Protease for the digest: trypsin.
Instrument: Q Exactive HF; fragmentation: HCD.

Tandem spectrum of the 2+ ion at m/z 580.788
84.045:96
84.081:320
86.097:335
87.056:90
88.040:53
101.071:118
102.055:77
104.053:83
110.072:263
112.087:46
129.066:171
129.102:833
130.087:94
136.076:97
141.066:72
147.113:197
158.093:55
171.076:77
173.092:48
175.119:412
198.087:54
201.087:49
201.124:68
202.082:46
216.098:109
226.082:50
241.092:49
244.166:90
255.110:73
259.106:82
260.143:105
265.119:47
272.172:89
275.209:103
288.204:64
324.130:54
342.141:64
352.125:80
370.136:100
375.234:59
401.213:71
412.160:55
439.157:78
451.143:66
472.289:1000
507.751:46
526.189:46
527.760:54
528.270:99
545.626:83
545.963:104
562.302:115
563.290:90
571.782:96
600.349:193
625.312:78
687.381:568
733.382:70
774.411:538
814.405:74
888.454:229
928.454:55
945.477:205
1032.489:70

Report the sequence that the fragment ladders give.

Converting the precursor at m/z 580.788 (2+) to neutral mass gives 1159.561 Da.

We read the y series from the C-terminus, starting from water plus a proton (19.018):
y1 175.119: +156.101 = R
y2 288.204: +113.085 = L/I
y3 375.234: +87.030 = S
y4 472.289: +97.055 = P
y5 600.349: +128.060 = Q
y6 687.381: +87.032 = S
y7 774.411: +87.030 = S
y8 888.454: +114.043 = N
y9 945.477: +57.023 = G
Delta (MH+ - last y): 215.09 = a gap consistent with N + T, or Q + S

b-ion ladder, read starting at the N-terminus, from a single proton (1.007):
b 129.066: +128.059 = a gap consistent with Q, or A + G
b 216.098: +87.032 = S

These singly charged ions give only part of the sequence: <128.059>SGNSSQPSLR. Any L could be I.

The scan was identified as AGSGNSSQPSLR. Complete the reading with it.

AG weighs 128.059, for the gap of 128.059.
Total: 1159.558 Da calculated, 1159.561 Da from the precursor.

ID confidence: confident
Explained peaks:
472.289 y4
687.381 y6
774.411 y7
175.119 y1
86.097 immonium L/I
888.454 y8
945.477 y9
600.349 y5
129.066 b2
101.071 a2
216.098 b3
370.136 b5-NH3
571.782 precursor-H2O²⁺
84.045 immonium Q-NH3
87.056 immonium N
259.106 internal SGN
255.110 b4-H2O
201.124 internal SL
288.204 y2
375.234 y3
158.093 y1-NH3
928.454 y9-NH3
198.087 b3-H2O
241.092 internal SGN-H2O
507.751 y10-H2O²⁺
202.082 internal NS
112.087 immonium R-NH3